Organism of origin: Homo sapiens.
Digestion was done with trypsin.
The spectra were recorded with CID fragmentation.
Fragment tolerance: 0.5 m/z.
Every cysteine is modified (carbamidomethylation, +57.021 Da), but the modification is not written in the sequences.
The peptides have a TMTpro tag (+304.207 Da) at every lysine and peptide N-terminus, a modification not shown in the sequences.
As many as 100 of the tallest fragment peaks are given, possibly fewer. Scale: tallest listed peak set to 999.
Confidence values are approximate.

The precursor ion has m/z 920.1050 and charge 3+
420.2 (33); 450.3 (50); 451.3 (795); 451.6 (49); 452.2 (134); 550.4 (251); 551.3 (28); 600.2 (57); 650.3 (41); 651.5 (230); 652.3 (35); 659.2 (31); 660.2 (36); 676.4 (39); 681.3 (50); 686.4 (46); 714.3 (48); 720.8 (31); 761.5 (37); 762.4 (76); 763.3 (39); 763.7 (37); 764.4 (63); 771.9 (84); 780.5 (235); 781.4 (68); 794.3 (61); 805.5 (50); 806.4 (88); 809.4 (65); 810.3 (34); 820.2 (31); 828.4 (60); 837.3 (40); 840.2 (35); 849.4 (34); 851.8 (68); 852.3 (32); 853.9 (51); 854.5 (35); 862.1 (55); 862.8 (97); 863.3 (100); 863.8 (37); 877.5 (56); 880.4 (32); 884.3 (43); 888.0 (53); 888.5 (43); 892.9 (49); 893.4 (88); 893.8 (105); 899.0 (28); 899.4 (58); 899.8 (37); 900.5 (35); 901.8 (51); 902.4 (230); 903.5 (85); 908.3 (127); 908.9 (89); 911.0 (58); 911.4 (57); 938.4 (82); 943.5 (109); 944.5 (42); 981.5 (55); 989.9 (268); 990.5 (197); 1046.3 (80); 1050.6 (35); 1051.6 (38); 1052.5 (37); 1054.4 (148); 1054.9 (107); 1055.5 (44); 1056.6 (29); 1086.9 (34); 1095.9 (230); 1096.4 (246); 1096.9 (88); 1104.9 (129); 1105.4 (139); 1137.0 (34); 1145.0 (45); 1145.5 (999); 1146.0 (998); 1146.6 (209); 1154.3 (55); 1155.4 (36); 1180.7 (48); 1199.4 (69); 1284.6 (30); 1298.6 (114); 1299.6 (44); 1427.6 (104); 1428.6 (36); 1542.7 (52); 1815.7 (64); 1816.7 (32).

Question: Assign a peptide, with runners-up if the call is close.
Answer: DSSSQENM[Oxidation]VEDCLYETVK
Confidence: 99%
Next best: none

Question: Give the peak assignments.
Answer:
- b1, 420.2
- y1, 451.3
- y2, 550.4
- y2 iso1, 551.3
- y3, 651.5
- y3 iso1, 652.3
- b4, 681.3
- b10++, 714.3
- y4, 780.5
- b5, 809.4
- b5 iso1, 810.3
- y11++, 853.9
- b13-H2O++, 899.4
- b13++, 908.3
- y12++, 911.0
- b6, 938.4
- y5, 943.5
- y5 iso1, 944.5
- b14++, 989.9
- b15++, 1054.4
- b16-H2O++, 1095.9
- b16++, 1105.4
- b17-H2O++, 1145.5
- b9, 1298.6
- b9 iso1, 1299.6
- b10, 1427.6
- b10 iso1, 1428.6
- b11, 1542.7
- b13, 1815.7
- b13 iso1, 1816.7

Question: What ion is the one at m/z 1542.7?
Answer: mz=1542.7; ion=b11; description=the first 11 residues (DSSSQENMVED), charge 1+